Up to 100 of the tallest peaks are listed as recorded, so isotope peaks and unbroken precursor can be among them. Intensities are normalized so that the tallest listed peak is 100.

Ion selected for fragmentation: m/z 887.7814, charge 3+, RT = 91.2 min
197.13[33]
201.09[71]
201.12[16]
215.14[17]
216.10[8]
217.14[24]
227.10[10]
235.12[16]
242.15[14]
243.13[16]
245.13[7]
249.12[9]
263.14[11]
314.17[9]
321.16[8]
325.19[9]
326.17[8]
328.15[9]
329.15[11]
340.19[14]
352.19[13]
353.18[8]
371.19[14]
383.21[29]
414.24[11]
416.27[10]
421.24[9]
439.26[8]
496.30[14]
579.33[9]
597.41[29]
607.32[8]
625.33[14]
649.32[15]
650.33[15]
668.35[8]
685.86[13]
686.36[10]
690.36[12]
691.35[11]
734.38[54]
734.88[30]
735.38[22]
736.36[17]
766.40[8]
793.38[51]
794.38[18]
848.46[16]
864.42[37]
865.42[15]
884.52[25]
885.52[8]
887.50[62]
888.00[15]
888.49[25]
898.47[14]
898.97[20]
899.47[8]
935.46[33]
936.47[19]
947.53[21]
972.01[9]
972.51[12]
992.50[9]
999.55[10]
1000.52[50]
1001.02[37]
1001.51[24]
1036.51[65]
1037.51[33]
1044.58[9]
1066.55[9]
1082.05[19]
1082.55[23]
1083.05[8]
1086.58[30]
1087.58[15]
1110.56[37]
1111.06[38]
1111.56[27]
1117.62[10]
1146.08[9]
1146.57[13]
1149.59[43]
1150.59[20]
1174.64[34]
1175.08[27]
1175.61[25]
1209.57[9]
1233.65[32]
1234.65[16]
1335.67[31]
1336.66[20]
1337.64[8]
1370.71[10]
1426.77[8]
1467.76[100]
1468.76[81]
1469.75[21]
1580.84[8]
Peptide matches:
#1 AELGAGYGFSQLPHFSDSAEPVLLR: almost certain
Formula: C121H181N31O37
Precursor error: -0.4 ppm
Matched intensity: 47%
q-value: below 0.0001
From protein: Carboxypeptidase regulatory-like domain-containing protein (MXAN_1927, Q1DB02)
Position in protein: 157-181
Taxon: Myxococcus xanthus
Neutral mass: 2660.322 Da
Ion assignments: 1467.76 -> y13, 1468.76 -> y13 M+1, 201.09 -> b2, 734.38 -> y13^2+, 1000.52 -> y18^2+, 1111.06 -> y20^2+ M+1, 1001.02 -> y18^2+ M+1, 1110.56 -> y20^2+, 1233.65 -> y11, 1086.58 -> y10, 734.88 -> y13^2+ M+1, 597.41 -> y5, 1111.56 -> y20^2+ M+2, 884.52 -> y8, 1001.51 -> y18^2+ M+2, 1082.55 -> y19^2+ M+1, 735.38 -> y13^2+ M+2, 1469.75 -> y13 M+2, 898.97 -> y16^2+ M+1, 1082.05 -> y19^2+, 1234.65 -> y11 M+1, 1087.58 -> y10 M+1, 898.47 -> y16^2+, 371.19 -> b4, 242.15 -> internal LGA, 685.86 -> y12^2+, 1146.57 -> y21^2+ M+1, 972.51 -> y17^2+ M+1, 999.55 -> y9, 686.36 -> y12^2+ M+1, 1370.71 -> y12, 972.01 -> y17^2+, 1146.08 -> y21^2+, 314.17 -> b3, 353.18 -> b4-H2O, 1083.05 -> y19^2+ M+2, 885.52 -> y8 M+1, 899.47 -> y16^2+ M+2, 1580.84 -> y14, 326.17 -> internal EPV
Probable co-eluting peptide: ELPVWLTAAGSPETFR/2 at m/z 887.47, with 243.13 -> b2, 340.19 -> b3, 439.26 -> b4, 625.33 -> b5, 736.36 -> y6, 793.38 -> y7, 864.42 -> y8, 935.46 -> y9, 1036.51 -> y10, 1149.59 -> y11, 1335.67 -> y12

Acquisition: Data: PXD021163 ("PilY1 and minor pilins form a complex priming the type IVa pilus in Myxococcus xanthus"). This one is from Myxococcus xanthus DK 1622. The sample: strain: DK1622 derivative. Protein cleavage by trypsin. Instrument for these spectra: Q Exactive.